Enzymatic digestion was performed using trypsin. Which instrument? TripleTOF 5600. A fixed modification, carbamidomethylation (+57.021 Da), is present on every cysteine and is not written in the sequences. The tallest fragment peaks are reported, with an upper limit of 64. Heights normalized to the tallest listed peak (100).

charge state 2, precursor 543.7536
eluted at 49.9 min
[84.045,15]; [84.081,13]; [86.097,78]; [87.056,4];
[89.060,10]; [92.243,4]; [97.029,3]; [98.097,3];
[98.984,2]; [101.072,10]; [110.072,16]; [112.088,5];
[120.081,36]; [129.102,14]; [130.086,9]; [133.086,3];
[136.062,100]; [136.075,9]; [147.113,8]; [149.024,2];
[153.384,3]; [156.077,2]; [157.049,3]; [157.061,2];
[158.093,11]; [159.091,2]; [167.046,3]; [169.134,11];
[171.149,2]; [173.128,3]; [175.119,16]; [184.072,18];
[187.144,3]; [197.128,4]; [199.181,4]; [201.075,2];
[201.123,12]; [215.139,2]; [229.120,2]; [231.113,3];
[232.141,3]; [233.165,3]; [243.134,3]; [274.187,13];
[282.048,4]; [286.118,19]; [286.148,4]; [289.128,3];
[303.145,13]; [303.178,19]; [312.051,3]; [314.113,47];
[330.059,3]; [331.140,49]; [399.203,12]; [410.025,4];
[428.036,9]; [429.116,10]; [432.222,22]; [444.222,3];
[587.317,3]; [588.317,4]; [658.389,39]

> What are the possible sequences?
S[+79.9663]NFLLEAGR (prob. 99%)

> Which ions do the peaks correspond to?
m/z 84.045: imm E-H2O
m/z 86.097: imm L/I
m/z 87.056: imm N
m/z 112.088: imm R-NH3
m/z 120.081: imm F
m/z 158.093: y1-NH3
m/z 175.119: y1
m/z 184.072: b2-H3PO4
m/z 215.139: int(LE-CO)
m/z 232.141: y2
m/z 243.134: int(LE)
m/z 282.048: b2
m/z 286.148: y3-NH3
m/z 303.178: y3
m/z 331.140: b3-H3PO4
m/z 429.116: b3
m/z 432.222: y4
m/z 444.222: b4-H3PO4
m/z 658.389: y6

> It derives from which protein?
Arabinose 5-phosphate isomerase GutQ (gutQ, A0A378BVE4), residues 2 to 10; it is shared, with other genes numbering 1.